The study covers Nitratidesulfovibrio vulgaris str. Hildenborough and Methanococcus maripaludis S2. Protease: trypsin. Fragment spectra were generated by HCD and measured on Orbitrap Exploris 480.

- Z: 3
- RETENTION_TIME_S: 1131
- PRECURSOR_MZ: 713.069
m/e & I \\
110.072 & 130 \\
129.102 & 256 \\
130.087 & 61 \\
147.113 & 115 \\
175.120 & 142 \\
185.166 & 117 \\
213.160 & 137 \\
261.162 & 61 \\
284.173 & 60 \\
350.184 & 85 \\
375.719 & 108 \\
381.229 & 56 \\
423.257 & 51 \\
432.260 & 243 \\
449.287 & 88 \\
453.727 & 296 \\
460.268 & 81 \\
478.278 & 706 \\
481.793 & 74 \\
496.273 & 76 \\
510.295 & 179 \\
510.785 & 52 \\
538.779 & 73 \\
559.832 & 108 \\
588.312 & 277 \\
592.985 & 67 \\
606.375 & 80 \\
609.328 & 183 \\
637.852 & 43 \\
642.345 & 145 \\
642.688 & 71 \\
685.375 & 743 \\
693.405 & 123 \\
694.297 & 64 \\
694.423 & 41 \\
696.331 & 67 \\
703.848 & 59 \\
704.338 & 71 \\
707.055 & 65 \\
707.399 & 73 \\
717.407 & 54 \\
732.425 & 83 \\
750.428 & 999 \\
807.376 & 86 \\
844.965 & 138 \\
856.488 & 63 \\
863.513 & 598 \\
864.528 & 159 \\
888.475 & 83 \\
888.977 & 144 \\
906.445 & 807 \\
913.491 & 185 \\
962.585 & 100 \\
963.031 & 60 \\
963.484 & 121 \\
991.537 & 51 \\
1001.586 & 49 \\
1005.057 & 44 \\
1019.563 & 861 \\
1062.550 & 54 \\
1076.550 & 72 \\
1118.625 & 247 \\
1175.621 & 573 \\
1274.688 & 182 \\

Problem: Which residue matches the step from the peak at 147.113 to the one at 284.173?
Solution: Subtraction gives 137.060, which matches the residue mass of histidine (H) (137.059).

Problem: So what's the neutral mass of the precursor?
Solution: Neutral mass: 2136.185 Da; formula: (m/z − 1.00728) × 3.

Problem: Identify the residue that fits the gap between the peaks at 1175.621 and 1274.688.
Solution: The gap is 99.067, which matches valine (V), residue mass 99.068.

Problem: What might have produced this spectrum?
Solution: VIVHGNNGDIVGVLGSKPPHK
Confidence: 90%
Runners-up: VIVHGNNGDIGVVLGSKPPHK, 10%
The peaks leave doubt about the order of one residue pair.

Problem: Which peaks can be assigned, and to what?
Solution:
750.428 → y7
1019.563 → y20++
906.445 → b9
685.375 → b14-H2O++
478.278 → y4
863.513 → y8
1175.621 → b12
453.727 → b9++
588.312 → b12++
129.102 → y1-H2O
432.260 → y8++
913.491 → y18++
609.328 → y18+++
1274.688 → b13
844.965 → y17++
213.160 → b2
110.072 → immonium H
693.405 → y6
185.166 → a2
147.113 → y1
375.719 → y7++
559.832 → y11++
962.585 → y9
449.287 → b4
732.425 → y7-H2O
460.268 → y4-H2O
606.375 → y5
481.793 → y9++
707.399 → prec-NH3+++
130.087 → y1-NH3
963.031 → y19++
284.173 → y2
381.229 → y3
423.257 → y8-H2O++
1001.586 → y10-H2O
637.852 → b13++